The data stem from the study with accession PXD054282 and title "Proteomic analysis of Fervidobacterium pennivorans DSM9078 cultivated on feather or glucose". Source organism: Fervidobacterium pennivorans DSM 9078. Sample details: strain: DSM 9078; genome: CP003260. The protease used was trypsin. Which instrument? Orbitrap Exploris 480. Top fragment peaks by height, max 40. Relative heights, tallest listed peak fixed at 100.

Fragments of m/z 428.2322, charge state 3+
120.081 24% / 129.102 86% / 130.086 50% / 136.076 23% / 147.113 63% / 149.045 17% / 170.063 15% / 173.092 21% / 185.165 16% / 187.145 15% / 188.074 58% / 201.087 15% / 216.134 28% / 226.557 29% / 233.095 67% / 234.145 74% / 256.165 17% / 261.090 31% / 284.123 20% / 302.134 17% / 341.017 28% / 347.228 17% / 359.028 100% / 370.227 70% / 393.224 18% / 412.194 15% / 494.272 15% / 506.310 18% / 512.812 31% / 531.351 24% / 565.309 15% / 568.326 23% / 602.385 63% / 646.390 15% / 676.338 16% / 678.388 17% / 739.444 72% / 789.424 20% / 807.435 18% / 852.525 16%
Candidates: {"M(ox)E(-h2o)ATIHAALLSK": "favoured", "M(ox)EAT(-h2o)IHAALLSK": "outside chance"}
The fragments leave the site open.
Protein match: Phosphotransacetylase (Ferpe_0345, H9UAE3)
Taxon: Fervidobacterium pennivorans
Peak identities under the best match: y1+ = 147.113; y2+ = 234.145; y3+ = 347.228; y5+ = 531.351; y6+ = 602.385; y7+ = 739.444; y7++ = 370.227; y8+ = 852.525; y10++ = 512.812; y11++ = 568.326; b8++ = 412.194; y1-H2O+ = 129.102; y1-NH3+ = 130.086; y2-H2O+ = 216.134; internal AT = 173.092; internal AAL = 256.165; internal E(-h2o)AT = 284.123; internal IHAA = 393.224